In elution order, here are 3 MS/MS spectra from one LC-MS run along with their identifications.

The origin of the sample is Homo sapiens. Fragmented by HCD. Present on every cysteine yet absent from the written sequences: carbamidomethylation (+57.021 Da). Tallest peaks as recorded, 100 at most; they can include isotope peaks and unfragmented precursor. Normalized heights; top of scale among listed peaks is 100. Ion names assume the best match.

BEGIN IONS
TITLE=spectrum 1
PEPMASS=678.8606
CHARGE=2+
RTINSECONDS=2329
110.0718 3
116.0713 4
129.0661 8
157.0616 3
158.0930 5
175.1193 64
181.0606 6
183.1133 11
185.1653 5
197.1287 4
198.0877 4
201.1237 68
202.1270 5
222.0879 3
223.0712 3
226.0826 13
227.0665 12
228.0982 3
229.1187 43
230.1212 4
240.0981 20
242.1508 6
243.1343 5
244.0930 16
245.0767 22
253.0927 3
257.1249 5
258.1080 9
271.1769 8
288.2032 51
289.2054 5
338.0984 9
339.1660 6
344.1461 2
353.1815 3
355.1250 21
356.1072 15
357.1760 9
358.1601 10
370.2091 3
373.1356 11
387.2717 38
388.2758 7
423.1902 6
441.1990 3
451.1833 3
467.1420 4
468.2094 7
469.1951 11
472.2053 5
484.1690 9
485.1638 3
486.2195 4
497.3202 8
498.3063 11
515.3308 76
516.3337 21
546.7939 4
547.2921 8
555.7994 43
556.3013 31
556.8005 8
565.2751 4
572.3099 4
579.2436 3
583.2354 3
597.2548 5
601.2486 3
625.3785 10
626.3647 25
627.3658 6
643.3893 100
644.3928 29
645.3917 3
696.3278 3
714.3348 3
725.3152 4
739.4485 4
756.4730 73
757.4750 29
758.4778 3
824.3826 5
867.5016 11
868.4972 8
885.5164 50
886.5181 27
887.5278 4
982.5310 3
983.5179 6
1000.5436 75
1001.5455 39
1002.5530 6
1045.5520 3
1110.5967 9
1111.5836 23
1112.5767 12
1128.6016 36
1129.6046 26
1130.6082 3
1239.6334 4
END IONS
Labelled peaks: 643.3893 is y5 | 515.3308 is y4 | 1000.5436 is y8 | 756.4730 is y6 | 201.1237 is a2 | 175.1193 is y1 | 288.2032 is y2 | 885.5164 is y7 | 555.7994 is y9-H2O++ | 229.1187 is b2 | 1001.5455 is y8 isotope | 387.2717 is y3 | 1128.6016 is y9 | 556.3013 is y9-H2O++ isotope | 644.3928 is y5 isotope | 757.4750 is y6 isotope | 886.5181 is y7 isotope | 1129.6046 is y9 isotope | 626.3647 is y5-NH3 | 1111.5836 is y9-NH3 | 245.0767 is internal DE | 355.1250 is internal EQD-H2O | 516.3337 is y4 isotope | 240.0981 is internal EQ-H2O | 244.0930 is internal QD | 227.0665 is internal DE-H2O | 373.1356 is internal EQD | 498.3063 is y4-NH3 | 867.5016 is y7-H2O | 358.1601 is internal DEL | 1110.5967 is y9-H2O | 357.1760 is b3 | 258.1080 is internal EQ | 497.3202 is y4-H2O | 556.8005 is y9-H2O++ 2nd isotope | 868.4972 is y7-H2O isotope | 271.1769 is y2-NH3 | 388.2758 is y3 isotope | 627.3658 is y5-NH3 isotope | 1002.5530 is y8 2nd isotope | 983.5179 is y8-NH3 | 339.1660 is b3-H2O | 242.1508 is internal LQ | 289.2054 is y2 isotope | 158.0930 is y1-NH3 | 202.1270 is a2 isotope | 472.2053 is b4 | 824.3826 is b7-H2O | 257.1249 is internal QQ | 243.1343 is internal EL | 486.2195 is internal QDEL | 887.5278 is y7 2nd isotope | 739.4485 is y6-NH3 | 1239.6334 is y10-H2O | 230.1212 is b2 isotope | 583.2354 is b5-H2O | 714.3348 is b6 | 645.3917 is y5 2nd isotope | 982.5310 is y8-H2O | 758.4778 is y6 2nd isotope | 1130.6082 is y9 2nd isotope | 601.2486 is b5 | 696.3278 is b6-H2O | 370.2091 is internal LQQ
Leading candidate: VEQDELQQVIR
How sure: 0.99
Close rivals: none close
Protein: Protein ITPRID2 (ITPRID2, P28290)

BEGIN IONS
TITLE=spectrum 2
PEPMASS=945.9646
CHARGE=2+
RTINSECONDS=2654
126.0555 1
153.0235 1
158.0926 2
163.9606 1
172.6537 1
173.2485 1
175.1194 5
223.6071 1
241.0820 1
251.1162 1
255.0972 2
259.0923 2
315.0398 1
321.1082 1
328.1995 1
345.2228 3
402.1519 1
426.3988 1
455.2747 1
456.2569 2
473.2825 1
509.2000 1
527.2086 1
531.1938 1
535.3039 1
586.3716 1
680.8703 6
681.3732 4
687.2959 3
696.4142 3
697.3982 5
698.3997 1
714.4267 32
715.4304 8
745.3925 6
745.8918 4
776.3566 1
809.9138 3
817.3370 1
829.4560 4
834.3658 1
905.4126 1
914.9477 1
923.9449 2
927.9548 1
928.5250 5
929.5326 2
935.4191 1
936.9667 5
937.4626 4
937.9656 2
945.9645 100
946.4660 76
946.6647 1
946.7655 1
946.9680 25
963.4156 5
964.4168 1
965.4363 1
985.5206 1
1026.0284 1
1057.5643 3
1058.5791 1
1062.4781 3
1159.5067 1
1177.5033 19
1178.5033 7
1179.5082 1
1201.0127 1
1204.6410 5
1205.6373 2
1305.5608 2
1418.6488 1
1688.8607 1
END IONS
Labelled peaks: 945.9645 is parent++ | 946.4660 is parent++ isotope | 714.4267 is y6 | 946.9680 is parent++ 2nd isotope | 1177.5033 is b9 | 715.4304 is y6 isotope | 1178.5033 is b9 isotope | 680.8703 is y11++ | 745.3925 is y12++ | 936.9667 is parent-H2O++ | 928.5250 is y8 | 963.4156 is b7 | 175.1194 is y1 | 697.3982 is y6-NH3 | 1204.6410 is y10 | 745.8918 is y12++ isotope | 829.4560 is y7 | 937.4626 is parent-H2O++ isotope | 681.3732 is y11++ isotope | 809.9138 is y13++ | 1057.5643 is y9 | 1062.4781 is b8 | 687.2959 is b5 | 345.2228 is y3 | 929.5326 is y8 isotope | 1305.5608 is b10 | 937.9656 is parent-H2O++ 2nd isotope | 255.0972 is b2-H2O | 259.0923 is internal EE | 456.2569 is y4-NH3 | 158.0926 is y1-NH3 | 1205.6373 is y10 isotope | 241.0820 is internal EE-H2O | 473.2825 is y4 | 817.3370 is b6-NH3 | 531.1938 is b4 | 964.4168 is b7 isotope | 328.1995 is y3-NH3 | 1179.5082 is b9 2nd isotope | 1418.6488 is b11 | 698.3997 is y6-NH3 isotope | 586.3716 is y5 | 402.1519 is b3 | 834.3658 is b6 | 935.4191 is a7 | 455.2747 is y4-H2O
Leading candidate: [Acetyl]-TEEERFEVDQLQGLR
How sure: 0.99
Close rivals: none close
Protein: Protein ITPRID2 (ITPRID2, P28290)

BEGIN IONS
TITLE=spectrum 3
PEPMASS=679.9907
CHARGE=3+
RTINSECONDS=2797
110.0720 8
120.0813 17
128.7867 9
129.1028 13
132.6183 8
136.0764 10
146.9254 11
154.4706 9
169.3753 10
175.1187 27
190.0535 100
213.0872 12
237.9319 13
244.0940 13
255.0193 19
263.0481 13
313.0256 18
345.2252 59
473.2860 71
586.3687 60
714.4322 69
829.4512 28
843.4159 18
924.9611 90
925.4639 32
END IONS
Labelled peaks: 190.0535 is b1 | 924.9611 is y15++ | 473.2860 is y4 | 714.4322 is y6 | 586.3687 is y5 | 345.2252 is y3 | 925.4639 is y15++ isotope | 829.4512 is y7 | 175.1187 is y1 | 120.0813 is imm. F | 244.0940 is internal DQ
Leading candidate: [Acetyl]-M[Oxidation]TEEERFEVDQLQGLR
How sure: 0.90
Close rivals: none close
Protein: Protein ITPRID2 (ITPRID2, P28290)